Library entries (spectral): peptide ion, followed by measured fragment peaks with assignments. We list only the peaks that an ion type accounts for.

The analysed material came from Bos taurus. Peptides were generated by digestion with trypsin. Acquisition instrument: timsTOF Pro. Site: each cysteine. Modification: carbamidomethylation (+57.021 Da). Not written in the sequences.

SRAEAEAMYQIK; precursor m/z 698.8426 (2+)
260.193 1 y2
444.213 1 b4
551.317 2 y4
644.289 2 b6
715.330 5 b7
753.385 2 y6
818.377 2 a8
846.369 16 b8
981.441 1 a9
1009.431 3 b9
1010.435 3 b9 iso1
1137.492 8 b10
1250.577 1 b11
1396.676 100 prec
Confidence: 0.99

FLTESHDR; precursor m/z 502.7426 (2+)
225.097 6 internal SH
233.164 4 a2
272.137 2 y2-H2O
290.147 2 y2
344.201 4 b3-H2O
363.663 1 y6-H2O^2
372.669 2 y6^2
410.177 1 y3-NH3
420.204 4 y7-H2O^2
427.204 9 y3
493.735 2 prec-H2O^2
497.208 2 y4-NH3
514.234 24 y4
625.272 7 y5-H2O
643.278 23 y5
744.323 100 y6
839.403 1 y7-H2O
857.412 25 y7
Confidence: 0.99

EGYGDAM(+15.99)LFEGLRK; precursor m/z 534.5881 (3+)
303.211 6 y2
332.121 5 b3-H2O
332.161 2 internal AM(+15.99)L
334.103 4 internal DAM(+15.99)
336.117 3 internal YGD
389.144 5 b4-H2O
391.124 10 internal GDAM(+15.99)
456.255 5 internal EGLR
456.291 4 y4-NH3
473.314 32 y4
504.166 9 b5-H2O
540.791 16 y9^2
575.209 6 b6-H2O
584.352 5 y5-H2O
593.209 3 b6
602.356 63 y5
722.241 4 b7-H2O
732.398 3 y6-NH3
749.423 100 y6
862.506 57 y7
945.544 8 y8-CH4SO
1009.540 22 y8
1016.579 11 y9-CH4SO
1080.576 29 y9
1131.602 13 y10-CH4SO
1188.627 41 y11-CH4SO
1195.604 24 y10
1234.611 10 y11-H2O
1252.623 55 y11
1351.694 9 y12-CH4SO
1415.689 14 y12
1472.710 11 y13
Confidence: 0.99

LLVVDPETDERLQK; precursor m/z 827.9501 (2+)
227.176 3 b2
314.171 4 internal VVD
326.244 3 b3
388.255 1 y3
425.310 4 b4
427.252 1 internal LVVD
540.335 8 b5
549.773 1 y9-NH3^2
615.800 2 y10^2
665.328 2 y11^2
673.397 10 y5
771.400 4 y13^2
788.421 1 y6
889.471 2 y7
1115.564 36 y9
1230.597 6 y10
1329.657 5 y11
1428.730 10 y12
1654.895 100 prec
Confidence: 0.99

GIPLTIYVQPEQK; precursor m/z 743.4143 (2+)
425.270 5 internal IPLT
501.263 30 y4
577.365 8 b6-H2O
588.332 10 internal PLTIY
611.308 9 y5-H2O
612.291 8 y5-NH3
629.317 12 y5
649.355 9 y11-H2O^2
687.398 7 internal PLTIYV
728.387 14 y6
891.449 47 y7
1004.532 26 y8
1105.574 45 y9
1218.661 6 y10
1315.715 100 y11
Confidence: 0.99

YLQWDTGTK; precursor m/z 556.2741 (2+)
249.157 28 a2
418.196 5 y7^2
503.239 10 y5-H2O
521.252 35 y5
707.328 100 y6
835.387 98 y7
930.453 6 y8-H2O
948.469 32 y8
Confidence: 0.98